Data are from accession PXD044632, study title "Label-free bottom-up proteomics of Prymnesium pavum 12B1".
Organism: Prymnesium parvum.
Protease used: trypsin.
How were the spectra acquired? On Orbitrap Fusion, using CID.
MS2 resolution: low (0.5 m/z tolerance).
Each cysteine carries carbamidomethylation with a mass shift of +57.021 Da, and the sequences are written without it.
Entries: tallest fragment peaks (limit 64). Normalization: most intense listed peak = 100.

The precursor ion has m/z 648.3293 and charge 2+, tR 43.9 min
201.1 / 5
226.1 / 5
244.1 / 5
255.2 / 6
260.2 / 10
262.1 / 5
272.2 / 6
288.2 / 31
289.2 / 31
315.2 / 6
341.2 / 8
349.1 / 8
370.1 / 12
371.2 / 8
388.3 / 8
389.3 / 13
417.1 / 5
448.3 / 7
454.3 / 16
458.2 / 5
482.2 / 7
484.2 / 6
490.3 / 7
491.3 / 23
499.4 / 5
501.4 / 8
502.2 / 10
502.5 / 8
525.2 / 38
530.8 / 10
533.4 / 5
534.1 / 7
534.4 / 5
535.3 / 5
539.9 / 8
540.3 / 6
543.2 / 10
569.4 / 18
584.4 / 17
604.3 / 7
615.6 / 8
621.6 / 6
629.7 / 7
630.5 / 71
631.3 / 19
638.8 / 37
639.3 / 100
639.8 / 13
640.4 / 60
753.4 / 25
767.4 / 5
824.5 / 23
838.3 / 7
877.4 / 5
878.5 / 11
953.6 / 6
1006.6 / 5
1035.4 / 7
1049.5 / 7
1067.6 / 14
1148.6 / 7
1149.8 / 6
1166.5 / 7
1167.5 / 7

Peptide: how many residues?
12 residues long.

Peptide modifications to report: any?
Modifications to report: none.

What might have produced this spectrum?
EVNEAIADLHGK
Chance of being right: 99%

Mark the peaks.
639.3 -> p-18^2, 640.4 -> y_6, 525.2 -> b_5-18, 753.4 -> y_7, 824.5 -> y_8, 569.4 -> y_5, 454.3 -> y_4, 1067.6 -> y_10, 543.2 -> b_5, 341.2 -> y_3, 1049.5 -> y_10-18, 1148.6 -> y_11-18, 1149.8 -> y_11-18 13C, 315.2 -> a_3, 953.6 -> y_9, 201.1 -> a_2